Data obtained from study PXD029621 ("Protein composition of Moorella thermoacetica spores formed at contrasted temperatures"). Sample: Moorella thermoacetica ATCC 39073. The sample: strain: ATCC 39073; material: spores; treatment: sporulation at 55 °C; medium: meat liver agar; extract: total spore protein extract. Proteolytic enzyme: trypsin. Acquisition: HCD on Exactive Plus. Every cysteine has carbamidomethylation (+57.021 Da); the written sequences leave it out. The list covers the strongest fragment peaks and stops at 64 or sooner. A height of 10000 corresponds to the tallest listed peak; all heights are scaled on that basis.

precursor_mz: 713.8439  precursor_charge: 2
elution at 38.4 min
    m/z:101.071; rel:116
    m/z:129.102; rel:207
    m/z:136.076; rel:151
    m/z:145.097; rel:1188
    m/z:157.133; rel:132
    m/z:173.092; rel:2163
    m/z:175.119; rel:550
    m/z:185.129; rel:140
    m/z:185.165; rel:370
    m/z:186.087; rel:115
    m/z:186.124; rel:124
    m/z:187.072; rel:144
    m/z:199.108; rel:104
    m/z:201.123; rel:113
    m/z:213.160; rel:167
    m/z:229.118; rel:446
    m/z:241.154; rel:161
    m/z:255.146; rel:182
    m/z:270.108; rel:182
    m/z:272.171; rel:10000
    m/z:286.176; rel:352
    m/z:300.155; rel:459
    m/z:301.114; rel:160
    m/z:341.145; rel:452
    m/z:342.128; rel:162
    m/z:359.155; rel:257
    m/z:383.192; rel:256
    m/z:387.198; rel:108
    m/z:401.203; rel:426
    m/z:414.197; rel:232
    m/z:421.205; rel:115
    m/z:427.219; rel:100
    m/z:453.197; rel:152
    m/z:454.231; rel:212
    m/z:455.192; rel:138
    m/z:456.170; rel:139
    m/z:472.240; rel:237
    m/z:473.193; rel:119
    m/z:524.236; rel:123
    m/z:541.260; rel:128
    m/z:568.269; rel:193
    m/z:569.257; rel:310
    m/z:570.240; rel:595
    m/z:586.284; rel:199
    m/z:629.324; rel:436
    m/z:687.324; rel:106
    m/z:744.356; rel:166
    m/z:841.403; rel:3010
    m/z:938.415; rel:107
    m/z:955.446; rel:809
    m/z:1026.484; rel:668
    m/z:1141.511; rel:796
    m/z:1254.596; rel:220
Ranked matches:
* TALDANPDEIDPR	near certain
Precursor error: -0.2 ppm; Intensity explained: 89%; Cleavages seen: 10 of 12; Residues whose order the peaks leave open: T1-A2, E9-I10
Fragment ions: a2 (145.097), int. AL-CO (157.133), b2 (173.092), y1 (175.119), int. AL (185.129), int. AN (186.087), int. DA (187.072), int. LD-CO (201.123), int. LD (229.118), y2-NH3 (255.146), y2 (272.171), b3 (286.176), int. ALD (300.155), int. DAN (301.114), int. PDE (342.128), b4-H2O (383.192), y3 (387.198), b4 (401.203), int. LDAN (414.197), y7++ (421.205), b5-H2O (454.231), int. NPDE (456.170), b5 (472.240), b6-H2O (568.269), b6-NH3 (569.257), int. PDEID (570.240), b6 (586.284), y5 (629.324), y6 (744.356), y7 (841.403), y8-NH3 (938.415), y8 (955.446), y9 (1026.484), y10 (1141.511), y11 (1254.596)